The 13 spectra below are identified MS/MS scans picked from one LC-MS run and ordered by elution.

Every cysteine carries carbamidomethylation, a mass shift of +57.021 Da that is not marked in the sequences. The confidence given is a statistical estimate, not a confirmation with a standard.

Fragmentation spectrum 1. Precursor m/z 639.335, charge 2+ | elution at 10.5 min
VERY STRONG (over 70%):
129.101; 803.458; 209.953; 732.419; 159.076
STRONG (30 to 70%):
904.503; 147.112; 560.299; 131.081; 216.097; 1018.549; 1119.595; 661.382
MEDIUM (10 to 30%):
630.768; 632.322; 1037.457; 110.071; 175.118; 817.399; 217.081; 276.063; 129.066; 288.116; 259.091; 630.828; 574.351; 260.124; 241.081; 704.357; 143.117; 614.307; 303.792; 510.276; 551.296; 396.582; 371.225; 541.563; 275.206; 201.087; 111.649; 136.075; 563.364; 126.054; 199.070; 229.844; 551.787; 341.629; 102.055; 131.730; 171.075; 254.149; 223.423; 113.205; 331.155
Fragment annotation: 147.112: y(1) +K; 275.206: y(2) +K; 574.351: y(5) +DAL; 661.382: y(6) +S; 732.419: y(7) +A; 803.458: y(8) +A; 904.503: y(9) +T; 1018.549: y(10) +N; 1119.595: y(11) +T; 560.299: y(11)++; 159.076: b(2) +SA; 260.124: b(3) +T; 129.101: y(1)-H2O; 551.296: y(11)-H2O++; 551.787: y(11)-NH3++; 131.081: a(2); 630.828: prec-NH3++; 216.097: int TN
Peptide: SATNTAASDALKK
Est. probability: 90%
Other possibilities: n/a
Molecular formula: C52H92N16O21
Monoisotopic mass: 1276.6623 Da
Intensity explained: 53%
Bond coverage: 9 of 12
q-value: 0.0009
From protein: Talin-2-like (LOC116304195, A0A6P8IU60)
Precursor neutral mass: 1276.655 Da

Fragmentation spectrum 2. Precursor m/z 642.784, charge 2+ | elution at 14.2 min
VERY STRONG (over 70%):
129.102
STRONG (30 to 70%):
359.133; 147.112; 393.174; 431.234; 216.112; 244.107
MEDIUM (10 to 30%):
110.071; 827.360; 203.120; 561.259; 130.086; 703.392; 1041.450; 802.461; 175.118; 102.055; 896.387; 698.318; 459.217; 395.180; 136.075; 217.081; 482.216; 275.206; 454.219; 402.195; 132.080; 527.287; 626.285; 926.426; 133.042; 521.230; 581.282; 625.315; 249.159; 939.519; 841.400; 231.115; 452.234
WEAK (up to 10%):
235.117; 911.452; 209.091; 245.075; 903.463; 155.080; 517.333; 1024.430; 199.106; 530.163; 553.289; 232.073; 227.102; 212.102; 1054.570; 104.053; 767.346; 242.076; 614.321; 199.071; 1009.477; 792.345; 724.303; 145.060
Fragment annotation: 147.112: y(1) +K; 561.259: y(5); 698.318: y(6) +H; 827.360: y(7) +E; 926.426: y(8) +V; 1041.450: y(9) +D; 521.230: y(9)++; 244.107: b(2) +GW; 359.133: b(3) +D; 724.303: b(6) +VEH; 129.102: y(1)-H2O; 130.086: y(1)-NH3; 1024.430: y(9)-NH3; 216.112: a(2); 102.055: immonium E; 110.071: immonium H
Peptide: GWDVEHGNNEK
Est. probability: 99%
Other possibilities: n/a
Molecular formula: C54H77N17O20
Monoisotopic mass: 1283.5531 Da
Intensity explained: 41%
Bond coverage: 6 of 10
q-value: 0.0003
From protein: GRB10-interacting GYF protein 2-like isoform X1 (LOC116305940, A0A6P8IWM8)
Precursor neutral mass: 1283.553 Da
Likely also present: MVNHVADELKK, charge 2, m/z 642.34; its peaks: 231.115: b(2); 275.206: y(2); 482.216: b(4); 517.333: y(4); 581.282: b(5); 703.392: y(6); 767.346: b(7); 802.461: y(7); 896.387: b(8); 939.519: y(8); 1009.477: b(9)

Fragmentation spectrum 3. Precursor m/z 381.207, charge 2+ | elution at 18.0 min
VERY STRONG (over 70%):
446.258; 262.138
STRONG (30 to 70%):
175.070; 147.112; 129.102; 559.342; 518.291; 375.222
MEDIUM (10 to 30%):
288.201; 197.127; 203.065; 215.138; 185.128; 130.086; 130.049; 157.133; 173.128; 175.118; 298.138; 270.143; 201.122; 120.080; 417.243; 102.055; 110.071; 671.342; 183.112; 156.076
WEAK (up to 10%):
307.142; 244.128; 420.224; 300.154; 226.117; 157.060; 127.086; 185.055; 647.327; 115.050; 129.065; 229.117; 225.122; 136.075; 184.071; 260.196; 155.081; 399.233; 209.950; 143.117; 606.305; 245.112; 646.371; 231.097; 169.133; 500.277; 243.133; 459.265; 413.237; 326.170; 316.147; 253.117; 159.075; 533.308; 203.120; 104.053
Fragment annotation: 147.112: y(1) +K; 262.138: y(2) +D; 375.222: y(3) +I; 446.258: y(4) +A; 559.342: y(5) +I; 646.371: y(6) +S; 203.065: b(2) +DS; 316.147: b(3) +I; 129.102: y(1)-H2O; 130.086: y(1)-NH3; 244.128: y(2)-H2O; 245.112: y(2)-NH3; 185.055: b(2)-H2O; 298.138: b(3)-H2O; 175.070: a(2); 157.133: int IA-CO; 173.128: int SI-CO; 183.112: int SI-H2O; 185.128: int IA; 201.122: int SI; 229.117: int ID; 300.154: int AID; 413.237: int IAID
Peptide: DSIAIDK
Est. probability: 99%
Other possibilities: n/a
Molecular formula: C32H56N8O13
Monoisotopic mass: 760.3967 Da
Intensity explained: 61%
Bond coverage: 6 of 6
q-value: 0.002
From protein: Glyoxalase 3-like (LOC116288450, A0A6P8HEU5)
Precursor neutral mass: 760.399 Da

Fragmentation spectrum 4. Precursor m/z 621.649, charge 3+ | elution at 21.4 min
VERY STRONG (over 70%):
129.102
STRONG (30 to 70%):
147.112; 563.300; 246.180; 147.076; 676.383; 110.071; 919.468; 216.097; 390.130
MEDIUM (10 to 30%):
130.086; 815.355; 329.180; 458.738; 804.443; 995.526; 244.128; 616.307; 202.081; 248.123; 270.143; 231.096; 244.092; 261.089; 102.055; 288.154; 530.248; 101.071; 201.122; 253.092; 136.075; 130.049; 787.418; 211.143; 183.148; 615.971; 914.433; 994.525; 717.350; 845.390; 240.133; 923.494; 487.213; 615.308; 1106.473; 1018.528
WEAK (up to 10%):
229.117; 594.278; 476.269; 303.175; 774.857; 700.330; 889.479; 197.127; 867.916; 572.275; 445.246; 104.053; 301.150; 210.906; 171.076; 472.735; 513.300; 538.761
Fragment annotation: 147.112: y(1) +K; 246.180: y(2) +V; 476.269: y(4) +TE; 563.300: y(5) +S; 676.383: y(6) +L; 804.443: y(7) +Q; 919.468: y(8) +D; 1018.528: y(9) +V; 867.916: y(15)++; 487.213: b(4); 615.308: b(5) +K; 845.390: b(7) +TE; 472.735: b(8)++ +V; 530.248: b(9)++ +D; 594.278: b(10)++ +Q; 129.102: y(1)-H2O; 130.086: y(1)-NH3; 787.418: y(7)-NH3; 616.307: y(11)-NH3++; 240.133: b(2)-H2O; 615.971: prec-NH3+++; 329.180: int QLS; 101.071: immonium Q; 102.055: immonium E
Peptide: KENDKTEVDQLSTEVK
Est. probability: 99%
Other possibilities: n/a
Molecular formula: C77H131N21O32
Monoisotopic mass: 1861.9269 Da
Intensity explained: 48%
Bond coverage: 11 of 15
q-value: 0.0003
From protein: Nucleosome assembly protein 1-like 1 (LOC116308635, A0A6P8J4J7)
Precursor neutral mass: 1861.925 Da

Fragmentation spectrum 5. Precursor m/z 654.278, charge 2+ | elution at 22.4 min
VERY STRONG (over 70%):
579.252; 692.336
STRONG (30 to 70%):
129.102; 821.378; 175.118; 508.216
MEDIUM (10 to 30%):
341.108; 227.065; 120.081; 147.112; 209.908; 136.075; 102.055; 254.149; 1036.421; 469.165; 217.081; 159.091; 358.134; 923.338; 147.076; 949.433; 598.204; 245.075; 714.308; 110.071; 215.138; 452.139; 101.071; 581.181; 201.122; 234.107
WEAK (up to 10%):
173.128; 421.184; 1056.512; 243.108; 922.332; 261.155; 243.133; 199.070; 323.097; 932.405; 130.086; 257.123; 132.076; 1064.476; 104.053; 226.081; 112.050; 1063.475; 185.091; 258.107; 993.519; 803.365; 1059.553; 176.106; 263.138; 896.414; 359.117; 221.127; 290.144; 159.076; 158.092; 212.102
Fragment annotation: 175.118: y(1) +R; 290.144: y(2) +D; 421.184: y(3) +M; 508.216: y(4) +S; 579.252: y(5) +A; 692.336: y(6) +I; 821.378: y(7) +E; 949.433: y(8) +Q; 1063.475: y(9) +N; 245.075: b(2) +ED; 359.117: b(3) +N; 158.092: y(1)-NH3; 803.365: y(7)-H2O; 932.405: y(8)-NH3; 227.065: b(2)-H2O; 341.108: b(3)-H2O; 469.165: b(4)-H2O; 598.204: b(5)-H2O; 102.055: a(1); 217.081: a(2); 159.076: int AS; 215.138: int EI-CO; 243.108: int NQ; 243.133: int EI; 258.107: int QE; 358.134: int DNQ; 101.071: immonium Q; 104.053: immonium M; 1064.476: y(9) iso1
Peptide: EDNQEIASMDR
Est. probability: 99%
Other possibilities: n/a
Molecular formula: C50H82N16O23S
Monoisotopic mass: 1306.5459 Da
Intensity explained: 57%
Bond coverage: 9 of 10
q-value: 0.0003
From protein: Intraflagellar transport protein 74 homolog (LOC116293061, A0A6P8HMR9)
Precursor neutral mass: 1306.541 Da

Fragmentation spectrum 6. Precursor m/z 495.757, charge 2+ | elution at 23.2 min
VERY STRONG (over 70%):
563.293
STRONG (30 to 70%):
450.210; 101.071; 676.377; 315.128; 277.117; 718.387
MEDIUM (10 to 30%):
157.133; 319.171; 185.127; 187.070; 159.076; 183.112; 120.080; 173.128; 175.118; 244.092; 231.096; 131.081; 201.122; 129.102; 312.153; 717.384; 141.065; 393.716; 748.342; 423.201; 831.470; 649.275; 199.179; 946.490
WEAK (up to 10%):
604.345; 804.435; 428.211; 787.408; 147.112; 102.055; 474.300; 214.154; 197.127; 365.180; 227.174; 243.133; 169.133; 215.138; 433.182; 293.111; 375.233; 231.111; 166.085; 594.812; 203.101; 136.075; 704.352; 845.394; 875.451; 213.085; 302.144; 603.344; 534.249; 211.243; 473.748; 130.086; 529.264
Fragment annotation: 175.118: y(1) +R; 319.171: y(3) +GS; 450.210: y(4) +M; 563.293: y(5) +I; 676.377: y(6) +I; 804.435: y(7) +Q; 187.070: b(2) +AD; 315.128: b(3) +Q; 428.211: b(4) +I; 302.144: y(3)-NH3; 433.182: y(4)-NH3; 787.408: y(7)-NH3; 393.716: y(7)-H2O++; 159.076: a(2); 101.071: immonium Q
Peptide: ADQIIMGSR
Est. probability: 99%
Other possibilities: n/a
Molecular formula: C40H71N13O14S
Monoisotopic mass: 989.4964 Da
Intensity explained: 43%
Bond coverage: 6 of 8
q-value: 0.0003
From protein: Universal stress protein A-like protein (LOC116304091, A0A6P8IRU8)
Precursor neutral mass: 989.499 Da
Likely also present: SAINEVVTR, charge 2, m/z 494.78; its peaks: 375.233: y(3); 474.300: y(4); 603.344: y(5); 717.384: y(6)

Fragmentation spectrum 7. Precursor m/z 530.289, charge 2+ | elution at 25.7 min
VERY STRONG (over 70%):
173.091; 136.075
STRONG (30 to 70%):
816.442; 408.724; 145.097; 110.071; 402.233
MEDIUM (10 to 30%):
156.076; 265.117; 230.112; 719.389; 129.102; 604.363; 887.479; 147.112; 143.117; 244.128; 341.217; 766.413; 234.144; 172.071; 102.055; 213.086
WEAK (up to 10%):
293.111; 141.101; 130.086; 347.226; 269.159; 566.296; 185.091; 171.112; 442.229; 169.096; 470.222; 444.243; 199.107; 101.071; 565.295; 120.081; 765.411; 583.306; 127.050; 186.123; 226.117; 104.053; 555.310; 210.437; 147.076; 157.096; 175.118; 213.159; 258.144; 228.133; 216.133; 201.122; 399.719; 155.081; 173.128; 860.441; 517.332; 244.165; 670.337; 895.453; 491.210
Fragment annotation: 147.112: y(1) +K; 234.144: y(2) +S; 347.226: y(3) +L; 517.332: y(5) +GL; 604.363: y(6) +S; 719.389: y(7) +D; 816.442: y(8) +P; 408.724: y(8)++; 887.479: y(9) +A; 444.243: y(9)++; 173.091: b(2) +TA; 244.128: b(3) +A; 129.102: y(1)-H2O; 130.086: y(1)-NH3; 399.719: y(8)-H2O++; 155.081: b(2)-H2O; 226.117: b(3)-H2O; 895.453: b(10)-H2O; 145.097: a(2); 216.133: a(3); 141.101: int AP-CO; 143.117: int GL-CO; 169.096: int AP; 171.112: int GL; 173.128: int LS-CO; 185.091: int PD-CO; 201.122: int LS; 213.086: int PD; 258.144: int SGL; 470.222: int PDSGL; 583.306: int PDSGLL
Peptide: TAAPDSGLLSK
Est. probability: 99%
Other possibilities: n/a
Molecular formula: C45H78N12O17
Monoisotopic mass: 1058.5608 Da
Intensity explained: 57%
Bond coverage: 8 of 10
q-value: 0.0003
From protein: Isochorismatase domain-containing protein 1-like (LOC116298467, A0A6P8I4K3)
Precursor neutral mass: 1058.563 Da

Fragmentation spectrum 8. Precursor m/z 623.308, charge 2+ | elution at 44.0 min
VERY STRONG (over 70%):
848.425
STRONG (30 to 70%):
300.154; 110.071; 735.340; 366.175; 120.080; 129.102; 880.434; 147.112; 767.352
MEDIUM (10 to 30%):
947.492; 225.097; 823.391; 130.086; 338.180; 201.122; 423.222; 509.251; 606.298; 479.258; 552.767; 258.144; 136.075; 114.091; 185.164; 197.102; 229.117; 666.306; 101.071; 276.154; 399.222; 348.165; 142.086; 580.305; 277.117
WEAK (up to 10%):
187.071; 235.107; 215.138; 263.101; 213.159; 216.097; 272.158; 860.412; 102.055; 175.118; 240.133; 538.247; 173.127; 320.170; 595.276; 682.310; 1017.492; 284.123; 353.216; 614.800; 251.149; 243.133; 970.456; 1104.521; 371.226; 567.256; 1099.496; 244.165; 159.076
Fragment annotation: 147.112: y(1) +K; 276.154: y(2) +E; 423.222: y(3) +F; 538.247: y(4) +D; 666.306: y(5) +Q; 767.352: y(6) +T; 880.434: y(7) +L; 1017.492: y(8) +H; 509.251: y(8)++; 1104.521: y(9) +S; 552.767: y(9)++; 142.086: b(1) +[Acetyl]-V; 229.117: b(2) +S; 366.175: b(3) +H; 479.258: b(4) +L; 580.305: b(5) +T; 823.391: b(7) +QD; 970.456: b(8) +F; 1099.496: b(9) +E; 129.102: y(1)-H2O; 130.086: y(1)-NH3; 258.144: y(2)-H2O; 348.165: b(3)-H2O; 114.091: a(1); 201.122: a(2); 338.180: a(3); 197.102: int SH-CO; 215.138: int LT; 225.097: int SH; 235.107: int DF-CO; 251.149: int HL; 263.101: int DF; 277.117: int FE; 101.071: immonium Q; 102.055: immonium E; 110.071: immonium H; 120.080: immonium F
Peptide: [Acetyl]-VSHLTQDFEK
Est. probability: 99%
Other possibilities: n/a
Molecular formula: C55H84N14O19
Monoisotopic mass: 1244.6037 Da
Intensity explained: 62%
Bond coverage: 9 of 9
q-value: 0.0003
From protein: phenylalanine--tRNA ligase (LOC116287962, A0A6P8HDA5)
Precursor neutral mass: 1244.601 Da

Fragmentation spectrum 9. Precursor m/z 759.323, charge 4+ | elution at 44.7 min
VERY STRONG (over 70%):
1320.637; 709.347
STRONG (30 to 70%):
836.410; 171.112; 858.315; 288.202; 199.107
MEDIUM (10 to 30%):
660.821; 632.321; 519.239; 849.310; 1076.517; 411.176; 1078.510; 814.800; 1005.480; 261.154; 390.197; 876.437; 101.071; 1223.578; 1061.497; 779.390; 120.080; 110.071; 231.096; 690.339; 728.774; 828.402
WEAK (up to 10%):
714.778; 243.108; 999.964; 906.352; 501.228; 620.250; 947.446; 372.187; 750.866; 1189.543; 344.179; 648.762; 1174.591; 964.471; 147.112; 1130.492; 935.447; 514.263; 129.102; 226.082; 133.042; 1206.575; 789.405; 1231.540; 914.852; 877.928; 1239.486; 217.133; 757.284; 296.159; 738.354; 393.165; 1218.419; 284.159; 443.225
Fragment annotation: 147.112: y(1) +K; 261.154: y(3) +GG; 390.197: y(4) +E; 519.239: y(5) +E; 632.321: y(6) +I; 779.390: y(7) +F; 836.410: y(8) +G; 964.471: y(9) +Q; 1078.510: y(10) +N; 1206.575: y(11) +Q; 411.176: b(3) +SWH; 1239.486: b(10); 620.250: b(10)++; 648.762: b(11)++ +G; 728.774: b(12)++ +C; 757.284: b(13)++ +G; 814.800: b(14)++ +D; 858.315: b(15)++ +S; 914.852: b(16)++ +L; 129.102: y(1)-H2O; 372.187: y(4)-H2O; 501.228: y(5)-H2O; 947.446: y(9)-NH3; 1189.543: y(11)-NH3; 393.165: b(3)-H2O; 849.310: b(15)-H2O++; 243.108: int QN; 443.225: int SLQN; 101.071: immonium Q; 110.071: immonium H; 120.080: immonium F; 133.042: immonium C(cam)
Peptide: SWHPDHFTCAGCGDSLQNQGFIEEGGK
Est. probability: 99%
Other possibilities: n/a
Molecular formula: C129H184N38O44S2
Monoisotopic mass: 3033.2770 Da
Intensity explained: 45%
Bond coverage: 17 of 26
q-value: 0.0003
From protein: PDZ and LIM domain protein 5-like isoform X1 (LOC116308055, A0A6P8J2Q6)
Precursor neutral mass: 3033.263 Da

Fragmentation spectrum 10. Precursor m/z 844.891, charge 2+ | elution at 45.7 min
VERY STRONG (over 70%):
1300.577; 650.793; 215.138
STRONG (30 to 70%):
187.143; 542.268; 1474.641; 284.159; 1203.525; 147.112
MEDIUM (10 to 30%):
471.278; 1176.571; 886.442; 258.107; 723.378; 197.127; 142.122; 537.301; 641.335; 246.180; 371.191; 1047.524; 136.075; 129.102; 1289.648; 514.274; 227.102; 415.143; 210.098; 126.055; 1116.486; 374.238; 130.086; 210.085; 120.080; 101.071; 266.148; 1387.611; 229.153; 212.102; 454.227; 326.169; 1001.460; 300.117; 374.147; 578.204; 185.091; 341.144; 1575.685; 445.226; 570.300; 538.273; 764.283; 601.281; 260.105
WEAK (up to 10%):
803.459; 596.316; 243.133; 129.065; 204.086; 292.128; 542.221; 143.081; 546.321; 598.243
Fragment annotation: 147.112: y(1) +K; 246.180: y(2) +V; 374.238: y(3) +Q; 537.301: y(4) +Y; 723.378: y(5) +W; 886.442: y(6) +Y; 1001.460: y(7) +D; 1116.486: y(8) +D; 1203.525: y(9) +S; 1300.577: y(10) +P; 650.793: y(10)++; 1387.611: y(11) +S; 1474.641: y(12) +S; 1575.685: y(13) +T; 215.138: b(2) +IT; 129.102: y(1)-H2O; 130.086: y(1)-NH3; 229.153: y(2)-NH3; 197.127: b(2)-H2O; 284.159: b(3)-H2O; 371.191: b(4)-H2O; 187.143: a(2); 185.091: int SP; 292.128: int YQ; 300.117: int PSD; 415.143: int PSDD; 578.204: int PSDDY; 764.283: int PSDDYW; 101.071: immonium Q; 136.075: immonium Y
Peptide: ITSSPSDDYWYQVK
Est. probability: 99%
Other possibilities: n/a
Molecular formula: C77H109N17O26
Monoisotopic mass: 1687.7730 Da
Intensity explained: 61%
Bond coverage: 13 of 13
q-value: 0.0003
From protein: Nck-associated protein 1 homolog isoform X2 (LOC116294716, A0A6P8I037)
Precursor neutral mass: 1687.767 Da
Likely also present: AAAGELEEDSGLSQLAK, charge 2, m/z 844.92; its peaks: 143.081: b(2); 546.321: y(5); 803.459: y(8); 1047.524: y(10); 1176.571: y(11); 1289.648: y(12)

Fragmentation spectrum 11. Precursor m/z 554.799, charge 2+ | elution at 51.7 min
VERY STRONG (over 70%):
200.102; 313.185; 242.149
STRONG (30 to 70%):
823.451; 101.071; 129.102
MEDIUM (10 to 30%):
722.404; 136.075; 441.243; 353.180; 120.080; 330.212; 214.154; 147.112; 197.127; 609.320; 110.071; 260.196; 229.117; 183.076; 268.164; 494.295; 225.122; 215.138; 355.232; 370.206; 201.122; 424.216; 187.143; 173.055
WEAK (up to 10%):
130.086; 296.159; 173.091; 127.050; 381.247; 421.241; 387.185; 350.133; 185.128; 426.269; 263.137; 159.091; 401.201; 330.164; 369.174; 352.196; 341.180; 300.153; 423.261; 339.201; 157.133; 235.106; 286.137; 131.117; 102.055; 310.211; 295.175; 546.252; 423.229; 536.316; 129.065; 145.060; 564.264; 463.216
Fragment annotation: 147.112: y(1) +K; 260.196: y(2) +L; 423.261: y(3) +Y; 494.295: y(4) +A; 609.320: y(5) +D; 722.404: y(6) +L; 823.451: y(7) +T; 173.055: b(2) +GD; 286.137: b(3) +I; 387.185: b(4) +T; 129.102: y(1)-H2O; 130.086: y(1)-NH3; 296.159: y(5)-H2O++; 369.174: b(4)-H2O; 145.060: a(2); 300.153: int LDA; 330.164: int DIT; 350.133: int DAY; 401.201: int TLDA; 463.216: int LDAY; 136.075: immonium Y
Peptide: GDITLDAYLK
Est. probability: 99%
Other possibilities: n/a
Molecular formula: C50H81N11O17
Monoisotopic mass: 1107.5812 Da
Intensity explained: 29%
Bond coverage: 8 of 9
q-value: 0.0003
From protein: Twinfilin (LOC116298198, A0A6P8I3L8)
Precursor neutral mass: 1107.583 Da

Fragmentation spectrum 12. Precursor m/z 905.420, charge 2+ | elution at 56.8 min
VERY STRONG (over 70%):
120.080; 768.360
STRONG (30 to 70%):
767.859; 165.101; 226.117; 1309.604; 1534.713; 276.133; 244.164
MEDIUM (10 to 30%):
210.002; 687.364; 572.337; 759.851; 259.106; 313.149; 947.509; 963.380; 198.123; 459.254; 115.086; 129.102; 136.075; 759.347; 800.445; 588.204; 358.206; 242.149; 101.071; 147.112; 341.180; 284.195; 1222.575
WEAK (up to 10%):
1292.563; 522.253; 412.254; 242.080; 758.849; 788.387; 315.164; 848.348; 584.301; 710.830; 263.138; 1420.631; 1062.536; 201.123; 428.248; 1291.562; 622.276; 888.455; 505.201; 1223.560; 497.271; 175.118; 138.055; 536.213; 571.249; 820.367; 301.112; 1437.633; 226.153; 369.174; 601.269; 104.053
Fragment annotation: 147.112: y(1) +K; 244.164: y(2) +P; 358.206: y(3) +N; 459.254: y(4) +T; 572.337: y(5) +I; 687.364: y(6) +D; 800.445: y(7) +L; 947.509: y(8) +F; 1062.536: y(9) +D; 1222.575: y(10) +C; 1309.604: y(11) +S; 1534.713: y(13) +PQ; 767.859: y(13)++; 276.133: b(2) +FQ; 129.102: y(1)-H2O; 226.153: y(2)-H2O; 341.180: y(3)-NH3; 1420.631: y(12)-NH3; 758.849: y(13)-H2O++; 759.347: y(13)-NH3++; 259.106: b(2)-NH3; 571.249: b(5)-NH3; 198.123: int QP-CO; 226.117: int QP; 313.149: int PQS; 536.213: int CDFL; 588.204: int PQSCD; 101.071: immonium Q; 120.080: immonium F; 759.851: y(13)-NH3++ iso1; 768.360: y(13)++ iso1
Peptide: FQPQSCDFLDITNPK
Est. probability: 90%
Other possibilities: n/a
Molecular formula: C80H120N20O26S
Monoisotopic mass: 1808.8403 Da
Intensity explained: 70%
Bond coverage: 12 of 14
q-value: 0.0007
From protein: Ubiquitin recognition factor in ER-associated degradation protein 1-like (LOC116293998, A0A6P8HNW1)
Precursor neutral mass: 1808.825 Da

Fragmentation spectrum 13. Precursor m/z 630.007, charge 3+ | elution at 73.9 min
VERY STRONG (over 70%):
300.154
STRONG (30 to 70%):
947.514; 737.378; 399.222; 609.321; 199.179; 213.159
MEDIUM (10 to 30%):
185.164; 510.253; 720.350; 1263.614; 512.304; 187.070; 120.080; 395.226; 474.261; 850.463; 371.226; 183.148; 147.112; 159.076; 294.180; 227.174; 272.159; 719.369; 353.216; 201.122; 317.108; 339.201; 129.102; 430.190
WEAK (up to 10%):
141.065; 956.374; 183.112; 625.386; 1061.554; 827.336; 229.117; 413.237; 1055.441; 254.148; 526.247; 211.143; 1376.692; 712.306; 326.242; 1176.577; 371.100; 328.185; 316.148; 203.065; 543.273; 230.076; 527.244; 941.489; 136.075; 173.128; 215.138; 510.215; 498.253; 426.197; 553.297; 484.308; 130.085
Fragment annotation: 147.112: y(1) +K; 294.180: y(2) +F; 395.226: y(3) +T; 510.253: y(4) +D; 609.321: y(5) +V; 737.378: y(6) +Q; 850.463: y(7) +L; 947.514: y(8) +P; 474.261: y(8)++; 1061.554: y(9) +N; 1176.577: y(10) +D; 1263.614: y(11) +S; 1376.692: y(12) +L; 187.070: b(2) +AD; 300.154: b(3) +L; 399.222: b(4) +V; 512.304: b(5) +I; 625.386: b(6) +L; 941.489: b(9) +SDN; 129.102: y(1)-H2O; 130.085: y(1)-NH3; 719.369: y(6)-H2O; 720.350: y(6)-NH3; 159.076: a(2); 272.159: a(3); 371.226: a(4); 484.308: a(5); 173.128: int LS-CO; 183.112: int LS-H2O; 183.148: int PL-CO; 185.164: int LV-CO; 199.179: int IL-CO; 201.122: int LS; 203.065: int SD; 211.143: int PL; 213.159: int LV; 227.174: int IL; 229.117: int DL; 230.076: int DN; 316.148: int LSD; 317.108: int SDN; 326.242: int LVI; 328.185: int DLV; 339.201: int PLQ; 430.190: int LSDN; 553.297: int PLQVD; 120.080: immonium F
Peptide: ADLVILSDNPLQVDTFK
Est. probability: 99%
Other possibilities: n/a
Molecular formula: C85H138N20O28
Monoisotopic mass: 1886.9989 Da
Intensity explained: 88%
Bond coverage: 15 of 16
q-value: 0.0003
From protein: Protein LONG AFTER FAR-RED 3-like (LOC116297301, A0A6P8I8H4)
Precursor neutral mass: 1886.999 Da

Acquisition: The sample was taken from Actinia fragacea. Conditions of this sample: extract: SDT buffer protein extract, trypsin digest. The enzyme used for digestion was trypsin. MS used: Q Exactive HF.